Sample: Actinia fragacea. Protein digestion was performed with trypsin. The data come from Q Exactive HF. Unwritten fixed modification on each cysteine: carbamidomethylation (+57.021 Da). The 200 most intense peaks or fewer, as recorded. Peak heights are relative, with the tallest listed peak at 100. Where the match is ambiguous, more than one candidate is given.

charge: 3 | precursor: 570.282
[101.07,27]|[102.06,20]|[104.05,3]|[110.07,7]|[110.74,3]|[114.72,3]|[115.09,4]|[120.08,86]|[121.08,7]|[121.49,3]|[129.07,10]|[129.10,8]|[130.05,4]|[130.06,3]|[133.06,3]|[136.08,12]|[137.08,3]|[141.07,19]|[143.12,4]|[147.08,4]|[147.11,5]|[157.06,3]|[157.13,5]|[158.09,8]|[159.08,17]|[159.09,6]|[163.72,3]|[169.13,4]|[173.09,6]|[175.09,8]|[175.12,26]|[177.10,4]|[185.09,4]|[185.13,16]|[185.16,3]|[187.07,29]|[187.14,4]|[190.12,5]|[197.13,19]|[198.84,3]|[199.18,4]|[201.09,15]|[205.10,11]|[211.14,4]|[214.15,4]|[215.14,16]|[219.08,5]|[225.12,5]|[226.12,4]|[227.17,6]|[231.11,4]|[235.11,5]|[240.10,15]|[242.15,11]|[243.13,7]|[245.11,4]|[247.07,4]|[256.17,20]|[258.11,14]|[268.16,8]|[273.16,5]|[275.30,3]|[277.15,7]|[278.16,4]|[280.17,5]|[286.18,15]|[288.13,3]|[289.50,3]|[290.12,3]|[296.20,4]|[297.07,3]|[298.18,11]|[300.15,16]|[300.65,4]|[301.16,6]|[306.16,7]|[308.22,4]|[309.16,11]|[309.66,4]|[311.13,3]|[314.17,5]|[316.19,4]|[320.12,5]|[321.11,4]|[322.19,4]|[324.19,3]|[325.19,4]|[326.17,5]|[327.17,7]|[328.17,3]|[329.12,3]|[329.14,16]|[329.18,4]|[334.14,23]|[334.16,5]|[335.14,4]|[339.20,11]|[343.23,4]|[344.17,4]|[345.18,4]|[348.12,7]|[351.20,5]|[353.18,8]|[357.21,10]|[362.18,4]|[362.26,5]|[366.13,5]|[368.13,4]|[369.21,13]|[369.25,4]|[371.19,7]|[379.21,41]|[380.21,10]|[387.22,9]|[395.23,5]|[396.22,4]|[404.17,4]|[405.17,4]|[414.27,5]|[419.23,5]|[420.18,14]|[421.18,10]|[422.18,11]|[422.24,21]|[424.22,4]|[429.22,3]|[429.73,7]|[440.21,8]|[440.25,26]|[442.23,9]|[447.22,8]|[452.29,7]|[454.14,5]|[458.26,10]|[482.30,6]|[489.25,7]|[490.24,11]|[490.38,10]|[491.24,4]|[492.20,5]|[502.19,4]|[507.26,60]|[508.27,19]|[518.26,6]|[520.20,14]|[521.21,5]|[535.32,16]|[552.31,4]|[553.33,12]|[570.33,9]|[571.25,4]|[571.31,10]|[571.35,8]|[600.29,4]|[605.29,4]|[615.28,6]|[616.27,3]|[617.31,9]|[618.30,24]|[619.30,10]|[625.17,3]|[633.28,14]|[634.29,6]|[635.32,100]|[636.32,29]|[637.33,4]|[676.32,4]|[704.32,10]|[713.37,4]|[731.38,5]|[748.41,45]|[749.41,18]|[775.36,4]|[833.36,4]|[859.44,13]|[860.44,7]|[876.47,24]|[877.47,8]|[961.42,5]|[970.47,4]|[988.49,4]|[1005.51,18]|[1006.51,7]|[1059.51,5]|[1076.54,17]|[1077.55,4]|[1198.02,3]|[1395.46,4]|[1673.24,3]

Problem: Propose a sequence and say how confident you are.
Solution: ADFGELAEQIQQGFR
Probability correct: 99%

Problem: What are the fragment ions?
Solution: 635.32 (y5); 120.08 (immonium F); 507.26 (y4); 748.41 (y6); 379.21 (y3); 636.32 (y5+i); 187.07 (b2); 101.07 (immonium Q); 175.12 (y1); 876.47 (y7); 618.30 (y5-NH3); 334.14 (b3); 102.06 (immonium E); 508.27 (y4+i); 749.41 (y6+i); 1005.51 (y8); 159.08 (a2); 1076.54 (y9); 215.14 (internal EL-CO); 300.15 (internal GEL); 329.14 (internal AEQ); 185.13 (internal LA); 201.09 (internal AE); 240.10 (internal EQ-H2O); 520.20 (b5); 633.28 (b6); 258.11 (internal EQ); 859.44 (y7-NH3); 205.10 (internal FG); 490.24 (y4-NH3); 242.15 (internal QI); 704.32 (b7); 380.21 (y3+i); 619.30 (y5-NH3+i); 442.23 (internal LAEQ); 158.09 (y1-NH3); 877.47 (y7+i); 447.22 (internal FGEL); 353.18 (internal EQI-H2O); 1006.51 (y8+i); 371.19 (internal EQI); 489.25 (y4-H2O); 121.08 (immonium F+i); 860.44 (y7-NH3+i); 243.13 (internal EL); 615.28 (b6-H2O); 301.16 (internal GEL+i); 634.29 (b6+i); 173.09 (internal AE-CO); 314.17 (internal ELA); 961.42 (b9); 320.12 (internal DFG); 225.12 (internal EL-H2O); 157.13 (internal LA-CO); 1059.51 (y9-NH3); 731.38 (y6-NH3); 492.20 (a5); 521.21 (b5+i); 322.19 (y2); 637.33 (y5+2i); 605.29 (a6); 502.19 (b5-H2O); 362.18 (y3-NH3); 214.15 (internal QI-CO); 988.49 (y8-NH3); 491.24 (y4-NH3+i); 1077.55 (y9+i); 833.36 (b8); 177.10 (internal FG-CO); 676.32 (a7); 616.27 (b6-H2O+i); 311.13 (internal AEQ-H2O)